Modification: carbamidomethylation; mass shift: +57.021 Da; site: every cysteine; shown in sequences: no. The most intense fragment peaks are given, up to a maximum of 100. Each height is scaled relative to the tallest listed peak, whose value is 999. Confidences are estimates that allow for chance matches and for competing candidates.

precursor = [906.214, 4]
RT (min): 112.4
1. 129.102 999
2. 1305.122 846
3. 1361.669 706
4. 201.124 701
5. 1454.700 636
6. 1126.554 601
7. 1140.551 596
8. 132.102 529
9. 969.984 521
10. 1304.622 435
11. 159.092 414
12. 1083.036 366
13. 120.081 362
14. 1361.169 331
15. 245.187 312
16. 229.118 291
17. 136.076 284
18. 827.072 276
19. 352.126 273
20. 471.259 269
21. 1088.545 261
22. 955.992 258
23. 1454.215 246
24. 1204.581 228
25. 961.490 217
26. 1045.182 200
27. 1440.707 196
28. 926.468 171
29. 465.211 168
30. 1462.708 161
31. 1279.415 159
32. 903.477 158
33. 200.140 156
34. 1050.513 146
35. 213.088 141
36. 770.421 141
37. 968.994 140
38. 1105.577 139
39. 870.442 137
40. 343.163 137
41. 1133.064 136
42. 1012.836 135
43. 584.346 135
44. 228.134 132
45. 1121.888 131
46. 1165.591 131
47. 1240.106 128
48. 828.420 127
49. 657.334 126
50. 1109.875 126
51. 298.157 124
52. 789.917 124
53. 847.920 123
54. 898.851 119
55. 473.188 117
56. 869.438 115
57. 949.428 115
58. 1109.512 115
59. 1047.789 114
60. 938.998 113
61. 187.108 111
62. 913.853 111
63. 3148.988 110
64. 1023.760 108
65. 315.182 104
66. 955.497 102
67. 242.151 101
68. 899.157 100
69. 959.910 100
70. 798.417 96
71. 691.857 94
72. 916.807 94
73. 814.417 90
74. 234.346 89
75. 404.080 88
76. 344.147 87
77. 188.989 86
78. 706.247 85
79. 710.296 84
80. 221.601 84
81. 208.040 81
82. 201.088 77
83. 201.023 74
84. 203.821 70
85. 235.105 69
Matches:
1. DIDEIGAGRAEVRPVLCSPEDQAELWKNIDII	0.99
PTMs: only the fixed ones
Chemical formula: C157H253N43O53S
Theoretical neutral mass: 3620.8145 Da
Matched intensity: 49%
Bond coverage: 17 of 31
Source protein: Beta-galactosidase (LOC113504558, A0A7E5WQU6)
Position in protein: 2343-2374
Organism: Trichoplusia ni
Residues the ladder does not order: D1-I2, I5-R13, P14-V15, L16-C17, P19-E20, K27-N28, I29-D30
Fragment assignments: 132.10 = y1, 159.09 = imm W, 201.12 = a2, 229.12 = b2, 242.15 = internal IGA, 245.19 = y2, 343.16 = internal NID, 344.15 = b3, 471.26 = internal KNID, 473.19 = b4, 691.86 = b13++, 789.92 = b15++, 827.07 = b23+++, 926.47 = b17++, 969.98 = b18++, 1050.51 = b28+++, 1083.04 = b20++, 1109.51 = b11-H2O, 1126.55 = b30+++, 1140.55 = b21++, 1204.58 = b22++, 1240.11 = b23++, 1304.62 = b24++, 1305.12 = b24++ M+1, 1361.17 = b25++, 1361.67 = b25++ M+1, 1454.22 = b26++

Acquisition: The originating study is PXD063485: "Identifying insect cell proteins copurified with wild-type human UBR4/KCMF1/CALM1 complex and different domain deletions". Material from Trichoplusia ni was analysed. Experimental condition: strain: High Five cells; material: purified recombinant human UBR4/KCMF1/CALM1 complex with copurified insect proteins; extract: HisTrap affinity and size-exclusion purification. enzyme=Asp-N. Precursors were fragmented using HCD; instrument: Orbitrap Exploris 480.